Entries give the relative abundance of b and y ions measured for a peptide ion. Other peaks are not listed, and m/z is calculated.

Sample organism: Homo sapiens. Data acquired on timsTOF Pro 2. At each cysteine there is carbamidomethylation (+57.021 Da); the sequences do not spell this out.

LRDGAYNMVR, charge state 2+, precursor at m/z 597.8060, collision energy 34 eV
270.192|0.33 b2,
274.187|0.45 y2,
519.271|0.66 y4,
676.341|0.39 b6,
682.334|0.36 y5,
753.371|0.73 y6,
790.384|0.40 b7,
810.393|0.34 y7,
921.425|1.00 b8,
925.420|0.81 y8,
1020.493|0.39 b9

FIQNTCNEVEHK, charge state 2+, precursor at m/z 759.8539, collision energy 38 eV
261.160|0.37 b2,
284.172|0.20 y2,
389.218|1.00 b3,
413.214|0.15 y3,
503.261|0.45 b4,
512.283|0.94 y4,
641.325|0.32 y5,
755.368|0.89 y6,
915.399|0.65 y7,
1016.447|0.18 y8,
1130.490|0.42 y9,
1258.548|0.45 y10,
1371.632|0.58 y11

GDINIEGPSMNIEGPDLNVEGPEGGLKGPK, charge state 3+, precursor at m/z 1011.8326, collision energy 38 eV
286.140|0.26 b3,
400.183|1.00 b4,
429.282|0.27 y4,
470.267|0.55 y10^2,
513.267|0.39 b5,
534.788|0.55 y11^2,
584.322|0.20 y12^2,
641.344|0.25 y13^2,
642.309|0.63 b6,
656.409|0.42 y7,
697.886|0.60 y14^2,
699.331|0.22 b7,
803.925|0.10 y16^2,
832.436|0.55 y17^2,
896.957|0.49 y18^2,
1010.521|0.36 y20^2,
1068.568|0.18 y11,
1076.041|0.24 y21^2,
1167.637|0.08 y12,
1168.084|0.59 y23^2,
1196.594|0.41 y24^2,
1261.116|0.35 y25^2,
1281.680|0.45 y13,
1317.658|0.10 y26^2,
1367.155|0.22 b27^2,
1370.626|0.20 b13,
1374.679|0.31 y27^2,
1427.647|0.31 b14,
1663.865|0.17 y17

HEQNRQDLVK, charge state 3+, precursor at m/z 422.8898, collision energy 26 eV
267.109|0.17 b2,
333.159|0.15 b5^2,
395.167|0.30 b3,
397.189|0.11 b6^2,
454.702|0.85 b7^2,
509.210|0.22 b4,
511.244|1.00 b8^2,
560.778|0.24 b9^2,
665.311|0.19 b5,
908.397|0.50 b7,
1021.481|0.28 b8

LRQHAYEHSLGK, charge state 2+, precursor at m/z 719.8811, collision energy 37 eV
317.218|0.52 y3,
398.251|0.45 b3,
404.250|0.45 y4,
535.310|0.75 b4,
541.309|0.84 y5,
606.347|0.27 b5,
670.352|0.31 y6,
769.410|0.31 b6,
833.415|0.73 y7,
898.453|1.00 b7,
1035.512|0.62 b8,
1122.544|0.16 b9,
1235.628|0.64 b10

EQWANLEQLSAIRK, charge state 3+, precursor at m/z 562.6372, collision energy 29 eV
258.108|0.19 b2,
303.214|0.25 y2,
344.229|0.27 y6^2,
408.259|0.37 y7^2,
416.298|0.09 y3,
444.188|0.11 b3,
472.780|0.53 y8^2,
487.335|0.77 y4,
515.225|0.05 b4,
529.322|0.46 y9^2,
574.367|1.00 y5,
586.343|0.26 y10^2,
621.862|0.05 y11^2,
629.268|0.15 b5,
687.451|0.35 y6,
714.902|0.20 y12^2,
742.352|0.13 b6,
770.399|0.21 b13^2,
815.510|0.14 y7,
871.394|0.06 b7,
944.552|0.10 y8,
1057.636|0.05 y9,
1171.679|0.05 y10,
1242.716|0.25 y11

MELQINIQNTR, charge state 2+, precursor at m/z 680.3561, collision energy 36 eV
390.210|0.72 y3,
502.233|0.50 b4,
518.268|0.58 y4,
745.395|0.61 y6,
858.479|0.20 y7,
986.538|1.00 y8